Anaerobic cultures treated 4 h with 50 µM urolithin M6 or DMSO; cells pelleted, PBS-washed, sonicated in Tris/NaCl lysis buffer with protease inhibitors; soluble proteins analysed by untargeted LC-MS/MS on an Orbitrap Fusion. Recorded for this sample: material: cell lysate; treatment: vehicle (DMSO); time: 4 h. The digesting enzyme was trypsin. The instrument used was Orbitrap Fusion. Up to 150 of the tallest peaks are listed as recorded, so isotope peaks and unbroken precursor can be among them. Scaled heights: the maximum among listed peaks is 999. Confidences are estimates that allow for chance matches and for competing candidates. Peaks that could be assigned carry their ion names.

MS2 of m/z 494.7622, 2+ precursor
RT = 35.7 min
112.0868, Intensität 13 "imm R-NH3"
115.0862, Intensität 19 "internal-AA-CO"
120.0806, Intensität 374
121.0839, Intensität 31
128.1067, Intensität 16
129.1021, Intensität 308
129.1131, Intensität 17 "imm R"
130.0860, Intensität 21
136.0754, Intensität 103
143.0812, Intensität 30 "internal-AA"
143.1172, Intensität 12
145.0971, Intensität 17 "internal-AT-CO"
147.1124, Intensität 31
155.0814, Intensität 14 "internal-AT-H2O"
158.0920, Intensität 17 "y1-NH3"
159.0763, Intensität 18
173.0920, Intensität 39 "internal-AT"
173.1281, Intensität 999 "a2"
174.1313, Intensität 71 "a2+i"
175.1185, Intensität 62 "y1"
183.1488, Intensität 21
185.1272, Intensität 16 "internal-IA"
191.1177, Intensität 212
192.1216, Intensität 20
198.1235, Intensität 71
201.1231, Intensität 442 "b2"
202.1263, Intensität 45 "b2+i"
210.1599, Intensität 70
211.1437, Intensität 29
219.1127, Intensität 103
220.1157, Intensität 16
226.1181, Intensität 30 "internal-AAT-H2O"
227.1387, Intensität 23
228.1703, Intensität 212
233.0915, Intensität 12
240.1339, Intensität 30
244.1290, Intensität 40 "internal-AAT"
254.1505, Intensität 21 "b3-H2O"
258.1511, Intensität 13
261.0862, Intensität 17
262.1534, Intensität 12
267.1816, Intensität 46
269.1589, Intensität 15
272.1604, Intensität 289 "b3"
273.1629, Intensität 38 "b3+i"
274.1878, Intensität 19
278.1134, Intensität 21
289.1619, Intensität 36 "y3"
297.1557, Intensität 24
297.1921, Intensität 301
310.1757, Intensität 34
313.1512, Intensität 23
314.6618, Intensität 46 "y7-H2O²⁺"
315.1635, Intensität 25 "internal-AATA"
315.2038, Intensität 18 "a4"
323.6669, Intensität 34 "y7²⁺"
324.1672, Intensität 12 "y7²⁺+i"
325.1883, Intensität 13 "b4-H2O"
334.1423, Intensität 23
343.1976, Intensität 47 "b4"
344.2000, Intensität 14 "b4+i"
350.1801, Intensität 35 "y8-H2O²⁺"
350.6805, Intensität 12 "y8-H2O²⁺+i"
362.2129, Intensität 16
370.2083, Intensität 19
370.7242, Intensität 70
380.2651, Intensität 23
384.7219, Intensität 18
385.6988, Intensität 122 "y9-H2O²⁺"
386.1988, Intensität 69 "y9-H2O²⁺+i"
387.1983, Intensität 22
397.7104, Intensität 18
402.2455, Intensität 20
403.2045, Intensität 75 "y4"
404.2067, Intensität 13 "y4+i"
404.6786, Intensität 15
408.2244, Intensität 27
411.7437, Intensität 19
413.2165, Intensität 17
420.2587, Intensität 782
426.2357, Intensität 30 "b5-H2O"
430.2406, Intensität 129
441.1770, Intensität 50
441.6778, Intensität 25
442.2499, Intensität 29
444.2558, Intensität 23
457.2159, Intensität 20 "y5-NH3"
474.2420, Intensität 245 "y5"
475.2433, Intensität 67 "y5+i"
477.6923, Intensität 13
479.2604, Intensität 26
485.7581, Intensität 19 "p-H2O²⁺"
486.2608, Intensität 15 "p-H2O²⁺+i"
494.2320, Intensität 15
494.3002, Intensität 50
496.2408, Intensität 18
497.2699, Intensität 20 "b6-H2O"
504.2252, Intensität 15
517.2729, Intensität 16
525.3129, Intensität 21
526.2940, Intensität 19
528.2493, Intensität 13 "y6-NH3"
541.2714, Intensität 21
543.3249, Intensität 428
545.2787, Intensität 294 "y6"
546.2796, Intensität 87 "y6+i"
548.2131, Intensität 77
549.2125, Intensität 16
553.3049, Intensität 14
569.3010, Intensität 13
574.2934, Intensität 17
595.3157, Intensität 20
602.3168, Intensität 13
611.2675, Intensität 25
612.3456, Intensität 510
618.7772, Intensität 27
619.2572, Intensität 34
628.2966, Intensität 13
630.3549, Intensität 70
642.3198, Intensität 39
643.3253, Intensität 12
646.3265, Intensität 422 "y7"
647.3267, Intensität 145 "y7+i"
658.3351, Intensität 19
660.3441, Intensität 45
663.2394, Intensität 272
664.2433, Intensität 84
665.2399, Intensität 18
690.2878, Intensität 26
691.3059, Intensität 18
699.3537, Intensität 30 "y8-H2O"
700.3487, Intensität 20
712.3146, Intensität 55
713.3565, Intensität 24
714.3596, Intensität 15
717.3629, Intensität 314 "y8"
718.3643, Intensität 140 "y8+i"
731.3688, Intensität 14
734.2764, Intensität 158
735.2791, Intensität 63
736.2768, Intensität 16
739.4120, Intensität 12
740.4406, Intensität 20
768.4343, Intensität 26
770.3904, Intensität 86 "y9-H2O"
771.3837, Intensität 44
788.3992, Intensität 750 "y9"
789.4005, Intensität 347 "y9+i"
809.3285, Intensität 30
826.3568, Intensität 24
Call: SIAATAANGGR (confidence 99%)
Modifications: none
Explained intensity: 49%
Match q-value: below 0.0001
Protein: Hydratase (WMQ36_20345, A0ABV1DDU5)
Protein positions: 475-485
Organism: Enterocloster hominis
Observed mass: 987.510 Da